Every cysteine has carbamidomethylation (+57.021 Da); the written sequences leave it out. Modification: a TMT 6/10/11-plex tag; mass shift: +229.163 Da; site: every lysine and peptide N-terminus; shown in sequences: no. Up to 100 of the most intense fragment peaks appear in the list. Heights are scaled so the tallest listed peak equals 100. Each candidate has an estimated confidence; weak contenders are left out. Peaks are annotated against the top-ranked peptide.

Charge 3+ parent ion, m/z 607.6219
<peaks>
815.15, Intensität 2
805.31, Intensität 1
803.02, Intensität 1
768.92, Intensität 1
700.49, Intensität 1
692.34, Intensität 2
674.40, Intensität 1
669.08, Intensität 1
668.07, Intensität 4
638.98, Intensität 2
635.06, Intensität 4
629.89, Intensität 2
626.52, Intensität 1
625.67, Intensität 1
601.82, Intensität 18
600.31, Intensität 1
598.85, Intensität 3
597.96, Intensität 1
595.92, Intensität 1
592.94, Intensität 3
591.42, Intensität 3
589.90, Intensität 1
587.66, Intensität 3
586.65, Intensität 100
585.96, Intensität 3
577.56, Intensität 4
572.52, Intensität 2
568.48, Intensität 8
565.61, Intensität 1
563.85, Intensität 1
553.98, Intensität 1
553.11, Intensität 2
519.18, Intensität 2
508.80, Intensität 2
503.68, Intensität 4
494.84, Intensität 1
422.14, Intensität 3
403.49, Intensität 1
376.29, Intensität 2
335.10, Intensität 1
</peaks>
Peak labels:
601.82 → prec-H2O^3
568.48 → b8-H2O^2
668.07 → y5
503.68 → b7^2
422.14 → y3
692.34 → b4
553.11 → y4
669.08 → y5 13C
553.98 → y4 13C
Putative peptide: ISDFLNSFDMSCR (prob. 99%)
Modifications: only the fixed ones | Chemical formula: C75[13C]4H122N19[15N]O25S2 | Monoisotopic mass: 1819.8436 Da | Precursor error: +0.2 ppm | Matched intensity: 22% | Bond coverage: 5 of 12 | Taxon: Mus musculus | Precursor neutral mass: 1819.844 Da | Order not fixed by the main ion series: I1-F4, L5-S7, S11-R13

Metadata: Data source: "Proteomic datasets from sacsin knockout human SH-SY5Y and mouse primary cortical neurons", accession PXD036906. Species: Mus musculus. The peptides result from digestion with trypsin. Fragmentation: CID. Fragments were measured at unit resolution, so match them within 0.5 m/z.